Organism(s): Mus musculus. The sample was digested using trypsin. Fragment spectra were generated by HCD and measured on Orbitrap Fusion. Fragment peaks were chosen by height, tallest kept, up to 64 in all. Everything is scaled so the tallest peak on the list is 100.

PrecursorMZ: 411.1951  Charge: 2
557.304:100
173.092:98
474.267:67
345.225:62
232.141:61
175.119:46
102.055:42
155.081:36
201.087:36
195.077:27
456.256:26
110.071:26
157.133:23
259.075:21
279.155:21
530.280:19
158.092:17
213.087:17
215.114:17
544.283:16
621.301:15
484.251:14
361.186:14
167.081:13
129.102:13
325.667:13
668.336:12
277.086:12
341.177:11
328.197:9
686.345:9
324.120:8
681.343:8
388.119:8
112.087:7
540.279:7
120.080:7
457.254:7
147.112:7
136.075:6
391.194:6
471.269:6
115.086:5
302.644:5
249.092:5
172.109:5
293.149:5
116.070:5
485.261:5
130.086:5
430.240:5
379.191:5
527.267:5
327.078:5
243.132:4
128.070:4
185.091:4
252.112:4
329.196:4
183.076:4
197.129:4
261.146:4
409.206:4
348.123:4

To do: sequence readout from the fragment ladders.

The neutral mass is 820.376 Da for the 2+ precursor at m/z 411.1951.

y series, C-terminal residue first, counted from water plus a proton (19.018):
y1 175.119: +156.101 = R
y2 232.141: +57.022 = G
y3 345.225: +113.084 = L/I
y4 474.267: +129.042 = E
y5 621.301: +147.034 = M(+15.99)
Remaining mass between the last y ion and MH+: 200.08 = a mass that would fit A + E

b series, read from the N-terminus, beginning at a proton (1.007):
b2 201.087: +200.080 = a mass that would fit A + E
b3 348.123: +147.036 = M(+15.99)

That gives [200.080 Da]M[+15.9949]ELGR; these steps do not settle the rest. Any L could be I.

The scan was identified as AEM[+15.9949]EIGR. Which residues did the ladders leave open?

200.080 = AE (calculated 200.080)
Whole peptide: calculated 820.375 Da, measured 820.376.

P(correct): 95%
Annotated peaks:
175.119: y1+ +R
232.141: y2+ +G
345.225: y3+ +I
474.267: y4+ +E
621.301: y5+ +M[+15.9949]
201.087: b2+ +AE
348.123: b3+ +M[+15.9949]
158.092: y1-NH3+
215.114: y2-NH3+
328.197: y3-NH3+
456.256: y4-H2O+
557.304: y5-CH4SO+
302.644: y5-NH3++
686.345: y6-CH4SO+
183.076: b2-H2O+
173.092: a2+
243.132: int EI
249.092: int EM[+15.9949]-CO
259.075: int EM[+15.9949]-H2O
277.086: int EM[+15.9949]
102.055: imm. E
112.087: imm. R-NH3